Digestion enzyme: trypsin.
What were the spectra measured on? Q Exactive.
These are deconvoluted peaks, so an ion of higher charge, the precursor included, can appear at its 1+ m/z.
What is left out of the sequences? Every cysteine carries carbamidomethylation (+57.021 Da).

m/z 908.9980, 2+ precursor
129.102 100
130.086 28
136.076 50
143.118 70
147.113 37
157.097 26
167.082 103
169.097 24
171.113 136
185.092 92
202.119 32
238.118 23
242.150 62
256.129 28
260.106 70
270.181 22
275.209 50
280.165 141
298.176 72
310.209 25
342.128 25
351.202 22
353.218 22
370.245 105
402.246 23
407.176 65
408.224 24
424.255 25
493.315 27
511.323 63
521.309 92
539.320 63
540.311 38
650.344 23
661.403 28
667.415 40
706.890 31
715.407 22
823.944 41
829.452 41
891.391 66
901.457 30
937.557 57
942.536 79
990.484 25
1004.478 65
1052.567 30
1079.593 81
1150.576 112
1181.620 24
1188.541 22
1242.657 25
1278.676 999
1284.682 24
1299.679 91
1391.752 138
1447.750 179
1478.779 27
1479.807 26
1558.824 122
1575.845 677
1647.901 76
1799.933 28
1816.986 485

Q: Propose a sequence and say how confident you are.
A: GLAPSLPEDLYCLIKK (99%)

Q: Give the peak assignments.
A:
| m/z | ion |
|---|---|
| 147.113 | y1 |
| 275.209 | y2 |
| 661.403 | y5 |
| 937.557 | y7 |
| 1052.567 | y8 |
| 1181.620 | y9 |
| 1278.676 | y10 |
| 1391.752 | y11 |
| 1478.779 | y12 |
| 1575.845 | y13 |
| 823.944 | y14++ |
| 171.113 | b2 |
| 242.150 | b3 |
| 539.320 | b6 |
| 129.102 | y1-H2O |
| 130.086 | y1-NH3 |
| 1558.824 | y13-NH3 |
| 408.224 | b5-H2O |
| 521.309 | b6-H2O |
| 143.118 | a2 |
| 511.323 | a6 |
| 1816.986 | precursor |
| 157.097 | int PS-CO |
| 167.082 | int PS-H2O |
| 169.097 | int AP |
| 185.092 | int PS |
| 238.118 | int APS-H2O |
| 256.129 | int APS |
| 280.165 | int PSL-H2O |
| 298.176 | int PSL |
| 342.128 | int PED |
| 136.076 | imm Y |

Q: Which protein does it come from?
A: Small ribosomal subunit protein uS15 (NEMVEDRAFT_v1g235818, A7SQP1), residues 79 to 94.

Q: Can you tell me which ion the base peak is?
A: That peak, m/z 1278.676, is y10: the last 10 residues (PEDLYCLIKK), charge 1+.

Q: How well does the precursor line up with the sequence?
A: The m/z should be 908.9975 in theory, so the error is +0.5 ppm.